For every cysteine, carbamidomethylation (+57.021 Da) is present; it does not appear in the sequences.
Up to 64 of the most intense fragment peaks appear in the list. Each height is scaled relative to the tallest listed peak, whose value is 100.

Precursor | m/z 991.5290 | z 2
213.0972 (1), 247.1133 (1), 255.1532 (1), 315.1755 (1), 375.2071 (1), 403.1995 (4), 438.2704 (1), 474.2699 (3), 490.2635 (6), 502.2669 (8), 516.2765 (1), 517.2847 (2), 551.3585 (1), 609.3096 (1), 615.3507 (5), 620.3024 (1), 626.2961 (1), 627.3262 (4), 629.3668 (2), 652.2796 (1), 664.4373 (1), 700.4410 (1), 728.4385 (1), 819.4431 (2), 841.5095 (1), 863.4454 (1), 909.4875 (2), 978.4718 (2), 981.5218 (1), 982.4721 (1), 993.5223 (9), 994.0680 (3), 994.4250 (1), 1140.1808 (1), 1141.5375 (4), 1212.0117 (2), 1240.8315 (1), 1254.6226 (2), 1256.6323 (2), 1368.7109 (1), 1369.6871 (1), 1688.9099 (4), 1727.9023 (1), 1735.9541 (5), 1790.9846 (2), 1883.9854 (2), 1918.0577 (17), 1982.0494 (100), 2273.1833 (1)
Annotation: 490.2635 y(5), 627.3262 y(6), 863.4454 y(8), 978.4718 y(9), 1141.5375 y(10), 1254.6226 y(11), 1735.9541 y(16), 247.1133 b(2), 403.1995 b(4), 502.2669 b(5), 615.3507 b(6), 728.4385 b(7), 841.5095 b(8), 1688.9099 b(15), 438.2704 b(5)-CH4SO, 664.4373 b(7)-CH4SO, 1727.9023 b(16)-H2O, 375.2071 a(4), 474.2699 a(5), 700.4410 a(7), 1982.0494 precursor
Ranking:
#1 VM(+15.99)VGVIILYDHVHPVGAF (prob. 99%)
Modified residues: oxidation on M2; Theoretical neutral mass: 1981.0495 Da; Intensity explained: 71%; Observed mass: 1981.043 Da; Order not shown by the fragments: V1-M2, V3-G4, H11-V12, P14-V15, G16-F18

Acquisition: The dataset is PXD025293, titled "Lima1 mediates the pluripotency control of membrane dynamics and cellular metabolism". The sample originates from Mus musculus. Proteins were cut into peptides with trypsin. The measurements were made on timsTOF Pro. Peaks come from MaxQuant's processed lists, in which most multiply charged fragments are given as 1+.